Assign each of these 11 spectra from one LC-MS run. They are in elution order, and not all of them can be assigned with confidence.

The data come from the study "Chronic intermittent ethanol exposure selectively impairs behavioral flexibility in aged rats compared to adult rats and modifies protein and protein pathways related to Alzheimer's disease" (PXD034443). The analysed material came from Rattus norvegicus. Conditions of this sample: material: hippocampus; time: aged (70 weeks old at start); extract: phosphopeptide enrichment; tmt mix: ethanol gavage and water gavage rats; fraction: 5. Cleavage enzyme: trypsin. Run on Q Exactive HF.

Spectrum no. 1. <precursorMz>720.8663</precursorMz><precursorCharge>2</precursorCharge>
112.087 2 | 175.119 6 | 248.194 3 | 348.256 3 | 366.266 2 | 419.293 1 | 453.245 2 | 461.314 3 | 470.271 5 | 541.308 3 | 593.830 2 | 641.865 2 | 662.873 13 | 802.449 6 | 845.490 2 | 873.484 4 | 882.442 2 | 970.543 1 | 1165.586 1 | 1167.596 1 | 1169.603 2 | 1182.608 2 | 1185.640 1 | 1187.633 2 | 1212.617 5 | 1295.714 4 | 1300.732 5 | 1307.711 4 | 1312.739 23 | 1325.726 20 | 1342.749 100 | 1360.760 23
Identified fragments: 112.087 R-NH3 immonium | 175.119 y1 | 453.245 y4-NH3 | 461.314 b1 | 470.271 y4 | 541.308 y5 | 802.449 b5-H3PO4 | 873.484 b6-H3PO4 | 882.442 y9-H3PO4 | 970.543 b7-H3PO4
Top hit: (tmtpro)-RGQSS(ph)APPTR - 0.60; else (tmtpro)-RGQS(ph)SAPPTR - 0.30
Same sequence; the site is what is uncertain.
From protein: MAP6 domain containing 1 (Map6d1, A0ABK0L8G5)

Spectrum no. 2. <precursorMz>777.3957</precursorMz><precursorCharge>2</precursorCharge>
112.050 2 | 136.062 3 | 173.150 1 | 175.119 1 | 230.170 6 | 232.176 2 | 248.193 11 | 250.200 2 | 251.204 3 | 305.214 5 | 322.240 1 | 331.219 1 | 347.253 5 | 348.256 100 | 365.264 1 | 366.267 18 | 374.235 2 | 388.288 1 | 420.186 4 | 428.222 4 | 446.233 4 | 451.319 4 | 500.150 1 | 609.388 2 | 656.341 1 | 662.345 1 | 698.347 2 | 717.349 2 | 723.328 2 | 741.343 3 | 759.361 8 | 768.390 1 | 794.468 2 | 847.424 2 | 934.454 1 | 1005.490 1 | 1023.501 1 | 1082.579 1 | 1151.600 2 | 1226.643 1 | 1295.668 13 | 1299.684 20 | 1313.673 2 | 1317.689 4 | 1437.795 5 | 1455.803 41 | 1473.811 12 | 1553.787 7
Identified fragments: 305.214 cleaved tag | 451.319 y1 | 609.388 y3 | 662.345 b5-H3PO4 | 768.390 parent-H2O^2 | 794.468 y6 | 847.424 b8-H3PO4 | 934.454 b9-H3PO4 | 1005.490 b10-H3PO4 | 1082.579 y10 | 1553.787 parent
Top hit: (tmtpro)-S(ph)GSGSGGASAK(tmtpro) - 0.85
Modifications: a TMTpro tag on the N-terminus, phosphorylation on S1 and a TMTpro tag on K11
Theoretical neutral mass: 1552.7743 Da
Cleavages seen: 4 of 10

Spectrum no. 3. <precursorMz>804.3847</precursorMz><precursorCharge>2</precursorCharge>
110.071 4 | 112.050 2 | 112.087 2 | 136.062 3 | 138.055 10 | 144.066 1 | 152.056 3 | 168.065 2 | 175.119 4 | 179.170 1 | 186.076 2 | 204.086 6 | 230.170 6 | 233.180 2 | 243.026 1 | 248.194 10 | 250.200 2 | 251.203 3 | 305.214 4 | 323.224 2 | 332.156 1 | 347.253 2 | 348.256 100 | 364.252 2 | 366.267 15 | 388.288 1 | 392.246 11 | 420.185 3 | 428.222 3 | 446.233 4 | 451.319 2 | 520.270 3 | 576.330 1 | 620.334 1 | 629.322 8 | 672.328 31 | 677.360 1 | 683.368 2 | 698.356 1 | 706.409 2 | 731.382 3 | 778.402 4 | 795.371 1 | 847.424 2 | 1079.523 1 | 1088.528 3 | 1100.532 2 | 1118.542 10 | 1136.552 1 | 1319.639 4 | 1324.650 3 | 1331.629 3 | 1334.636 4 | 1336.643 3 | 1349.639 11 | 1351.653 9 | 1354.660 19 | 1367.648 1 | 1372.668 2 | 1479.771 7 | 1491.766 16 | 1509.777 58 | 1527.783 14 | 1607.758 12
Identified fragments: 112.087 R-NH3 immonium | 175.119 y1 | 305.214 cleaved tag | 332.156 y3-NH3 | 364.252 a1 | 392.246 b1 | 576.330 b3 | 620.334 y6 | 677.360 y7 | 778.402 y8 | 795.371 parent-H2O^2 | 847.424 y9-H3PO4 | 1118.542 y12-H3PO4 | 1607.758 parent
Top hit: (tmtpro)-SPSSS(ph)TGSIASSR - 0.55; else (tmtpro)-SPSS(ph)STGSIASSR - 0.35
Same sequence; the site is what is uncertain.
From protein: ADAM metallopeptidase domain 22 (Adam22, A0A8I5Y6E8)

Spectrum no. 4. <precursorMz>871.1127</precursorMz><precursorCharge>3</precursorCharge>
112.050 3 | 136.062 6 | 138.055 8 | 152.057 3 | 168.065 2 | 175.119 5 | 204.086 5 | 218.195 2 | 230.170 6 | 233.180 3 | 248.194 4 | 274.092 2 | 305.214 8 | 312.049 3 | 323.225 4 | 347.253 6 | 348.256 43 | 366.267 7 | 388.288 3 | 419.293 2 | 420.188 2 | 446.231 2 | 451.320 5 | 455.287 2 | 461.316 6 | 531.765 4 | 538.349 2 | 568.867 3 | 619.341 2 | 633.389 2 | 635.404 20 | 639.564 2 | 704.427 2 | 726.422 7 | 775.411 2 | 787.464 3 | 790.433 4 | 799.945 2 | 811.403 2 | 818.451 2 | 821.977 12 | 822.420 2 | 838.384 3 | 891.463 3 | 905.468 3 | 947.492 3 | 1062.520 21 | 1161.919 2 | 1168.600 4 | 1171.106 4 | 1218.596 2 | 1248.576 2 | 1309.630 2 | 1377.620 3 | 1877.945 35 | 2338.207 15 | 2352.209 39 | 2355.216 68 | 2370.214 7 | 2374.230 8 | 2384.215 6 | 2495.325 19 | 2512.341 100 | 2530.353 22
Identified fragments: 305.214 cleaved tag | 451.320 y1 | 461.316 b1 | 531.765 b6^2 | 538.349 y2 | 568.867 y5-H3PO4^2 | 633.389 y6-H3PO4^2 | 635.404 y3 | 704.427 y4-H3PO4 | 726.422 y8-H3PO4^2 | 775.411 y8^2 | 818.451 b4 | 905.468 b10^2 | 947.492 b5 | 1062.520 b6 | 1248.576 b8 | 1377.620 b9
Top hit: (tmtpro)-RPMEEDGEEK(tmtpro)S(ph)PSK(tmtpro) - 0.99
Modifications: a TMTpro tag on the N-terminus, a TMTpro tag on K10, phosphorylation on S11 and a TMTpro tag on K14
Theoretical neutral mass: 2610.3182 Da
Cleavages seen: 10 of 13
From protein: Interleukin enhancer-binding factor 3 (Ilf3, Q9JIL3)

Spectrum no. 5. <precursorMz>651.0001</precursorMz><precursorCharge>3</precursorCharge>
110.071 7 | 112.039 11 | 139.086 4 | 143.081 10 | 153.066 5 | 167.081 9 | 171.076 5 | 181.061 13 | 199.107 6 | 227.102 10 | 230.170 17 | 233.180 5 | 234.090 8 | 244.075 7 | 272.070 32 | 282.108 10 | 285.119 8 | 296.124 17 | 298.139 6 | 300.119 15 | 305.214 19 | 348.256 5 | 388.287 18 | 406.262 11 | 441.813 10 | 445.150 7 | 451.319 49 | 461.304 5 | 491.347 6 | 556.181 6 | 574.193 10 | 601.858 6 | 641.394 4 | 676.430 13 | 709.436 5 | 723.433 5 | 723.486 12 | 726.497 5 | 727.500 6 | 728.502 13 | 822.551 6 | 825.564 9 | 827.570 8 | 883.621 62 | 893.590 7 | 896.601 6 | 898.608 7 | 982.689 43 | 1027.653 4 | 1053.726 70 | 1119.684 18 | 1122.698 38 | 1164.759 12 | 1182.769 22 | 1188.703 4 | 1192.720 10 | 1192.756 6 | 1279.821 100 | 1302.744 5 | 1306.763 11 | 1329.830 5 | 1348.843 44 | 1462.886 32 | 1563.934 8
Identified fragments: 199.107 PE-CO internal | 227.102 PE internal | 272.070 b2-H3PO4 | 298.139 PEA internal | 305.214 cleaved tag | 451.319 y1 | 574.193 b5-H3PO4 | 883.621 y2 | 982.689 y3 | 1053.726 y4 | 1164.759 y5-H2O | 1182.769 y5 | 1279.821 y6 | 1348.843 y7-H2O | 1462.886 y8-H2O | 1563.934 y9-H2O
Top hit: (ac)-S(ph)C(cam)TNSPEAVK(tmtpro)K(tmtpro) - 0.50; else (ac)-SC(cam)TNS(ph)PEAVK(tmtpro)K(tmtpro) - 0.40; else (ac)-SC(cam)T(ph)NSPEAVK(tmtpro)K(tmtpro) - 0.05
Same sequence; the site is what is uncertain.
From protein: Protein MON2 homolog (Mon2, D3ZCG3)

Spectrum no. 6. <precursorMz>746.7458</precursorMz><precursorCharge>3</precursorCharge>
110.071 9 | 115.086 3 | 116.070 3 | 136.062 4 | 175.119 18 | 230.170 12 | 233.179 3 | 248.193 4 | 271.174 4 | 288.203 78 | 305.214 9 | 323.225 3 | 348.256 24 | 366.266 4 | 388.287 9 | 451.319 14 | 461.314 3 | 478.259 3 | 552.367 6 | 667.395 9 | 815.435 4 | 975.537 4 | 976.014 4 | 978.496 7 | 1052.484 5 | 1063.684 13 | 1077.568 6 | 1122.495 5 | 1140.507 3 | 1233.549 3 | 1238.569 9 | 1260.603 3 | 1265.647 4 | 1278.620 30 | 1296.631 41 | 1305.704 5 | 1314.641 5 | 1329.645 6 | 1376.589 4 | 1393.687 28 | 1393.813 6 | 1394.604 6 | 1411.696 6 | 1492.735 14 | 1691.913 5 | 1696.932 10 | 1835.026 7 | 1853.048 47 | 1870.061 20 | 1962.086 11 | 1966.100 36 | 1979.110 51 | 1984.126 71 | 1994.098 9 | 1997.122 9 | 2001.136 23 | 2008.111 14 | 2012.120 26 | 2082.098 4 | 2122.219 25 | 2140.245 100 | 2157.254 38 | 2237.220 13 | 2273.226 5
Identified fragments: 175.119 y1 | 271.174 y2-NH3 | 288.203 y2 | 305.214 cleaved tag | 815.435 y7 | 976.014 b11^2 | 978.496 y8 | 1063.684 b4-H3PO4 | 1077.568 y9 | 1853.048 b11-H3PO4
Top hit: (tmtpro)-TRK(tmtpro)S(ph)VYGLQNDIR - 0.75; else (tmtpro)-T(ph)RK(tmtpro)SVYGLQNDIR - 0.10
Same sequence; the site is what is uncertain.
From protein: Regulator of G-protein signaling 7 (Rgs7, P49803)

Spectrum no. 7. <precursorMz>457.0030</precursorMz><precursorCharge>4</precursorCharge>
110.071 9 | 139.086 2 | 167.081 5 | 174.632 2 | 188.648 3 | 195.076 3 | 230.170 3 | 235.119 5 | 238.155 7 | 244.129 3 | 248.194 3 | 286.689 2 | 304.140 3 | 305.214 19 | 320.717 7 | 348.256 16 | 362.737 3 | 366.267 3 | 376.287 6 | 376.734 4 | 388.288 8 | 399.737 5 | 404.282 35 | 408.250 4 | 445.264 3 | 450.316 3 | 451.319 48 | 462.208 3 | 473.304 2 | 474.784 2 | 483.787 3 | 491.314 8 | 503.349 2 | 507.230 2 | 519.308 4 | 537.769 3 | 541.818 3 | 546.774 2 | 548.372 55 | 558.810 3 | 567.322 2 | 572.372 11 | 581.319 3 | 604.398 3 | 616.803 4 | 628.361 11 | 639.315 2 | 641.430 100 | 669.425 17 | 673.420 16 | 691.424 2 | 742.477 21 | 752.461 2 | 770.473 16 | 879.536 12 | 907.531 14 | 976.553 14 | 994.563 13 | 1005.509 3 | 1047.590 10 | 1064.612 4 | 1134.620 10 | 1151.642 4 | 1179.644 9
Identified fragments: 110.071 H immonium | 235.119 PH internal | 305.214 cleaved tag | 376.287 a1 | 404.282 b1 | 451.319 y1 | 473.304 b2-H2O | 491.314 b2 | 507.230 PHSAN internal | 537.769 b7-H2O^2 | 546.774 b7^2 | 548.372 y2 | 604.398 b3 | 639.315 b9^2 | 673.420 b4-H3PO4 | 770.473 b5-H3PO4 | 907.531 b6-H3PO4 | 994.563 b7-H3PO4 | 1005.509 b6 | 1179.644 b9-H3PO4
Top hit: (tmtpro)-VSLS(ph)PHSANPK(tmtpro) - 0.99
Modifications: a TMTpro tag on the N-terminus, phosphorylation on S4 and a TMTpro tag on K11
Theoretical neutral mass: 1823.9792 Da
Cleavages seen: 7 of 10
From protein: NAC alpha domain containing (Nacad, A0ABK0L8A8)

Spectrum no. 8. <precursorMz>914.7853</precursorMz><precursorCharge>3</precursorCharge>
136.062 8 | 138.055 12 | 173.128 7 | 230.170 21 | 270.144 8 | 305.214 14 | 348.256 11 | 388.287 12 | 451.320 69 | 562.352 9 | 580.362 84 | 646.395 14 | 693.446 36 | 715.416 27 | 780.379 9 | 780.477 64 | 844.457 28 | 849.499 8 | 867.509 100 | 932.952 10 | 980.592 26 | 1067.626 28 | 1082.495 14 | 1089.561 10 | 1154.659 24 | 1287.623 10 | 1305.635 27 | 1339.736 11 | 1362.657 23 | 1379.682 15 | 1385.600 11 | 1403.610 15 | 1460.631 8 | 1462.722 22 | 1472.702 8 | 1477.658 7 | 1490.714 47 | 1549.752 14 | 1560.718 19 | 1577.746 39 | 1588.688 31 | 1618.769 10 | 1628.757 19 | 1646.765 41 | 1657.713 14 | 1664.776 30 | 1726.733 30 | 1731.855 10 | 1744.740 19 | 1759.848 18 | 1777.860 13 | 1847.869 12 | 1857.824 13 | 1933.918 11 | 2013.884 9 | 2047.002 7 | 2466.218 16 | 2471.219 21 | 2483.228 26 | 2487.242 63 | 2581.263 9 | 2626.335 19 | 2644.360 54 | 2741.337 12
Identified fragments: 305.214 cleaved tag | 451.320 y1 | 562.352 y2-H2O | 580.362 y2 | 646.395 b3 | 693.446 y3 | 715.416 b4-H3PO4 | 780.477 y4 | 844.457 b5-H3PO4 | 849.499 y5-H2O | 867.509 y5 | 932.952 b16-H3PO4^2 | 980.592 y6 | 1067.626 y7 | 1082.495 b7-H2O | 1089.561 b8-H3PO4 | 1154.659 y8 | 1305.635 b10-H3PO4 | 1339.736 y10 | 1362.657 b11-H3PO4 | 1385.600 b10-H2O | 1403.610 b10 | 1460.631 b11 | 1490.714 b12-H3PO4 | 1577.746 b13-H3PO4 | 1588.688 b12 | 1657.713 b13-H2O | 1664.776 b14-H3PO4 | 1744.740 b14-H2O | 1777.860 b15-H3PO4 | 1857.824 b15-H2O
Top hit: (tmtpro)-RANS(ph)EASSSEGQSSLSSLEK(tmtpro) - 0.35; else (tmtpro)-RANSEAS(ph)SSEGQSSLSSLEK(tmtpro) - 0.35; else (tmtpro)-RANSEASS(ph)SEGQSSLSSLEK(tmtpro) - 0.20
Same sequence; the site is what is uncertain.
From protein: AT hook, DNA binding motif, containing 1 (Ahdc1, D4A5R3)

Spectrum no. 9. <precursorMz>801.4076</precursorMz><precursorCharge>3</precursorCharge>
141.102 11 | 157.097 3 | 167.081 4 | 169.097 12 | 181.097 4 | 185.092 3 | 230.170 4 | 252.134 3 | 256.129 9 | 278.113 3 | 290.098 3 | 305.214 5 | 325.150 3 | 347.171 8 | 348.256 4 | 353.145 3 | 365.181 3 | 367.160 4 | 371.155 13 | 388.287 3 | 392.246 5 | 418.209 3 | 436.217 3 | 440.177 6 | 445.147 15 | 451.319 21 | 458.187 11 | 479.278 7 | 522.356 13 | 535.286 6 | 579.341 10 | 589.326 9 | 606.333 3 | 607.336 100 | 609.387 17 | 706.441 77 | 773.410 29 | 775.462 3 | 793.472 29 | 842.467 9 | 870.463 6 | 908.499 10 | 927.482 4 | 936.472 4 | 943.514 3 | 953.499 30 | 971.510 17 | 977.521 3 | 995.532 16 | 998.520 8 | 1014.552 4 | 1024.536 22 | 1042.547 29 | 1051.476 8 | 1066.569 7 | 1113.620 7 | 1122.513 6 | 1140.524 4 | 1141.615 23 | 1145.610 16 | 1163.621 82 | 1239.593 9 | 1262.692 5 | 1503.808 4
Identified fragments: 141.102 PA-CO internal | 157.097 SP-CO internal | 167.081 SP-H2O internal | 169.097 PA internal | 185.092 SP internal | 256.129 PAS internal | 290.098 SDS internal | 305.214 cleaved tag | 371.155 PASD internal | 392.246 b1 | 451.319 y1 | 458.187 PASDS internal | 479.278 b2 | 522.356 y2 | 579.341 a3 | 589.326 b3-H2O | 607.336 b3 | 609.387 y3 | 706.441 y4 | 773.410 b5-H3PO4 | 775.462 y5-H2O | 793.472 y5 | 870.463 b6-H3PO4 | 908.499 y6 | 971.510 b7-H3PO4 | 977.521 y7-H2O | 995.532 y7 | 1042.547 b8-H3PO4 | 1051.476 b7-H2O | 1066.569 y8 | 1122.513 b8-H2O | 1140.524 b8 | 1141.615 b9-H3PO4 | 1145.610 y9-H2O | 1163.621 y9 | 1239.593 b9 | 1262.692 y10
Top hit: (tmtpro)-SSQPS(ph)PTAVPASDSPSAK(tmtpro) - 0.99
Modifications: a TMTpro tag on the N-terminus, phosphorylation on S5 and a TMTpro tag on K18
Theoretical neutral mass: 2401.2023 Da
Cleavages seen: 13 of 17
From protein: MAP7 domain-containing protein 1 (Map7d1, A0A8I5ZM56)

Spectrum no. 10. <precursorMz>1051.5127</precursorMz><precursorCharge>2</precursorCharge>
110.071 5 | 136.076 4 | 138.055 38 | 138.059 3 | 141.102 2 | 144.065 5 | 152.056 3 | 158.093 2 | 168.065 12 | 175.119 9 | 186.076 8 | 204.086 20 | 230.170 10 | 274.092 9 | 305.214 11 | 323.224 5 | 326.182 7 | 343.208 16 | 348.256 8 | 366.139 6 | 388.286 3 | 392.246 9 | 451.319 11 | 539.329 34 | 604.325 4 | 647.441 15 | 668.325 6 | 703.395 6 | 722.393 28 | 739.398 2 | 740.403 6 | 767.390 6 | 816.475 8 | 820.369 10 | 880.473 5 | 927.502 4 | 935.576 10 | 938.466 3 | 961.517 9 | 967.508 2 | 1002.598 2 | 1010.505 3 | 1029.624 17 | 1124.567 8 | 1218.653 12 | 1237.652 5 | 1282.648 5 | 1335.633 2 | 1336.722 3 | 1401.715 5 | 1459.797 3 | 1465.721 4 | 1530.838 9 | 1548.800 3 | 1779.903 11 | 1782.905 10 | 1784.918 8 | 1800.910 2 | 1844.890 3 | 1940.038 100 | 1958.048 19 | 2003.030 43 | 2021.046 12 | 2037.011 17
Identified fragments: 158.093 y1-NH3 | 175.119 y1 | 305.214 cleaved tag | 326.182 y3-NH3 | 343.208 y3 | 392.246 b1 | 539.329 y5 | 604.325 b3-CH4SO | 668.325 b3 | 703.395 b4-CH4SO | 722.393 y8-H3PO4 | 739.398 a4 | 767.390 b4 | 816.475 b5-CH4SO | 820.369 y8 | 880.473 b5 | 938.466 y10-H3PO4 | 967.508 b6 | 1124.567 y12-H3PO4 | 1218.653 b9-CH4SO | 1237.652 y13-H3PO4 | 1282.648 b9 | 1335.633 y13 | 1336.722 y14-H3PO4 | 1465.721 b12-H3PO4
Top hit: (tmtpro)-SM(ox)EVLSVTDGGS(ph)PVPAR - 0.99
Modifications: a TMTpro tag on the N-terminus, oxidation on M2 and phosphorylation on S12
Theoretical neutral mass: 2101.0087 Da
Cleavages seen: 9 of 16
From protein: Serine/threonine-protein kinase BRSK2 (Brsk2, D3ZML2)

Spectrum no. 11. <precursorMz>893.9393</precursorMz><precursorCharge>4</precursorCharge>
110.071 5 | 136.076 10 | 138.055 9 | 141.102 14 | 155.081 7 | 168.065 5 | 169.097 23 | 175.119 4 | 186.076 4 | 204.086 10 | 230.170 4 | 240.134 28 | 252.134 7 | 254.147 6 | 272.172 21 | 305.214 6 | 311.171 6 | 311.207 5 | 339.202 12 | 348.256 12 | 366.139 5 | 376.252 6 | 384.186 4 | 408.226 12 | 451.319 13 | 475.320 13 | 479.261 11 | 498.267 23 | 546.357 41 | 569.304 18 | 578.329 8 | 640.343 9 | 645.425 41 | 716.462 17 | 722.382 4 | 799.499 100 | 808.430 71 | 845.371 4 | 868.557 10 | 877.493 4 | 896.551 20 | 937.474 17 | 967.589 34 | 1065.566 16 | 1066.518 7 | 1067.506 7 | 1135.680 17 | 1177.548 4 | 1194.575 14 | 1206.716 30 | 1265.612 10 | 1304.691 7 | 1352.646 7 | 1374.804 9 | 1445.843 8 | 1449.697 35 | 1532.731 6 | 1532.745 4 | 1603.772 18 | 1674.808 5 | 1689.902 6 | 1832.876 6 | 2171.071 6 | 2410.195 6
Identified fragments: 141.102 PA-CO internal | 169.097 PA internal | 175.119 y1 | 240.134 APA internal | 272.172 y2 | 305.214 cleaved tag | 311.171 APAA internal | 339.202 PAAV internal | 348.256 a1 | 376.252 b1 | 384.186 y3-NH3 | 408.226 PAPAA internal | 475.320 b2 | 479.261 PAAPAA internal | 498.267 y4 | 546.357 b3 | 569.304 y5 | 640.343 y6 | 645.425 b4 | 716.462 b5 | 799.499 b6-H3PO4 | 808.430 y8 | 896.551 b7-H3PO4 | 937.474 y9 | 967.589 b8-H3PO4 | 1065.566 b8 | 1066.518 y10 | 1135.680 b10-H3PO4 | 1177.548 y11-NH3 | 1194.575 y11 | 1206.716 b11-H3PO4 | 1265.612 y12 | 1304.691 b11 | 1352.646 y13 | 1374.804 b13-H3PO4 | 1445.843 b14-H3PO4 | 1449.697 y14 | 1532.731 y15-H3PO4 | 1603.772 y16-H3PO4 | 1674.808 y17-H3PO4 | 1832.876 y19-H3PO4 | 2171.071 y23-H3PO4 | 2410.195 y26-H3PO4
Top hit: (tmtpro)-AVAVAT(ph)PAPAAPAAVSAAAT(ph)PSAQEEPAAAPEPR - 0.98
Modifications: a TMTpro tag on the N-terminus, phosphorylation on T6 and phosphorylation on T20
Theoretical neutral mass: 3571.7285 Da
Cleavages seen: 19 of 33
From protein: Serine and arginine repetitive matrix 1 (Srrm1, F7FND9)